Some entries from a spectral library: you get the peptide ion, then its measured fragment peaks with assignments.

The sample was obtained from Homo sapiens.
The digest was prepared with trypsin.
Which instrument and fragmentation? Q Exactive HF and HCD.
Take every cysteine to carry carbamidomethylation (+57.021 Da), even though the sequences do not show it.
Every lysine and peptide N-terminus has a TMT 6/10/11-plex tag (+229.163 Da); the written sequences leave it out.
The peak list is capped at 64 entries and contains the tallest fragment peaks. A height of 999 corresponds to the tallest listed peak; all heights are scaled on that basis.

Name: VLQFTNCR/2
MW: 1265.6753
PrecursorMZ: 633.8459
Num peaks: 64
110.072 393
112.087 41 R-NH3 immonium
120.081 310 F immonium
132.151 88
133.043 53 C(cam) immonium
158.092 73 y1-NH3+
173.150 55
175.119 132 y1+
176.160 46
176.166 168
185.127 50
186.153 63
188.160 86
188.166 158
195.088 62
226.164 55
230.170 999 intact tag
230.176 719
242.150 56
247.203 60
276.145 68
277.149 100
294.156 80
295.160 112
301.244 134 a1+
315.258 61
318.123 57 y2-NH3+
321.178 57
329.238 193 b1+
343.254 100
352.181 78
358.235 291
376.276 195
384.296 184
432.166 66 y3-NH3+
442.323 135 b2+
459.240 52
489.276 141
489.360 86
531.365 52
570.381 210 b3+
588.387 46
588.428 68
598.316 46
605.349 103
615.330 46
620.315 44
621.318 47
645.407 120
662.403 62
697.308 45 y5+
717.450 71 b4+
735.362 49
776.448 60
777.448 62
825.367 43 y6+
854.436 43
908.492 96
924.498 47
938.451 113 y7+
1107.585 254
1109.552 104
1111.564 64
1112.564 106
Assignment confidence: 99%